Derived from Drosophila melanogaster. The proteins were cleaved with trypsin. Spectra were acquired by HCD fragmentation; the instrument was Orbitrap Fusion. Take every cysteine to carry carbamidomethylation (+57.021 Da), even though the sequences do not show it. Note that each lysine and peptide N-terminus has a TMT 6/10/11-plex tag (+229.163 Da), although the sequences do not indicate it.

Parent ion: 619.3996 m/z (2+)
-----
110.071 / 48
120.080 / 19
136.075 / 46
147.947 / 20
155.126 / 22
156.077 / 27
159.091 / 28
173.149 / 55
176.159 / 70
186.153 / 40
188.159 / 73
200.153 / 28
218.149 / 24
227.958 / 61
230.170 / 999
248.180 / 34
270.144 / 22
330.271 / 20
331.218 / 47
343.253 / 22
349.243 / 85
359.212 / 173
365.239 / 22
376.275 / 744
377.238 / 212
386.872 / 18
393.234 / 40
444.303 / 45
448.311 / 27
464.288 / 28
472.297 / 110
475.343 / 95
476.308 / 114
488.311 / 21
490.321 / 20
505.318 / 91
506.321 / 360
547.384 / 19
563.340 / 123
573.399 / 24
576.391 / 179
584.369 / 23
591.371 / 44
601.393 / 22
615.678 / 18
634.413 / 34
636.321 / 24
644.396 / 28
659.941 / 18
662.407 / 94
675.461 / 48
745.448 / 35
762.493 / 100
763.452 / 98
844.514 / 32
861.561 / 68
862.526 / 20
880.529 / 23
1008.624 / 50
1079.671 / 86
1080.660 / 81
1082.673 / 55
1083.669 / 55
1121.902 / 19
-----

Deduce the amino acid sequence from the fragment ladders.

Taking the precursor at m/z 619.3996 with its charge of 2+, we get a neutral mass of 1236.785 Da.

y-ion series, C-terminus onward, starting at 19.018 (water plus a proton):
y1 376.275: +357.257 = K(+229.16)
y2 475.343: +99.068 = V
y3 576.391: +101.048 = T
y4 675.461: +99.070 = V
y5 762.493: +87.032 = S
y6 861.561: +99.068 = V
How far from the last y ion to MH+? 376.23 = F with the terminal +229.16

The b series goes from the N-terminus, and its starting value is a proton (1.007):
b1 377.238: +376.231 = F with the terminal +229.16
b2 476.308: +99.070 = V
b3 563.340: +87.032 = S
b4 662.407: +99.067 = V
b5 763.452: +101.045 = T
b6 862.526: +99.074 = V
Remaining mass between the last b ion and MH+ - H2O: 357.26 = K(+229.16)

The spectrum matches FVSVTVK, whose calculated mass is 1236.785 Da.

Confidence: secure
What each peak is: tag ion at 230.170, y1 at 376.275, b1 at 377.238, y3 at 576.391, b3 at 563.340, b2 at 476.308, y5 at 762.493, b5 at 763.452, y2 at 475.343, b4 at 662.407, a1 at 349.243, y6 at 861.561, y4 at 675.461, b5-H2O at 745.448, a4 at 634.413, b6-H2O at 844.514, b4-H2O at 644.396, a2 at 448.311, b6 at 862.526, immonium F at 120.080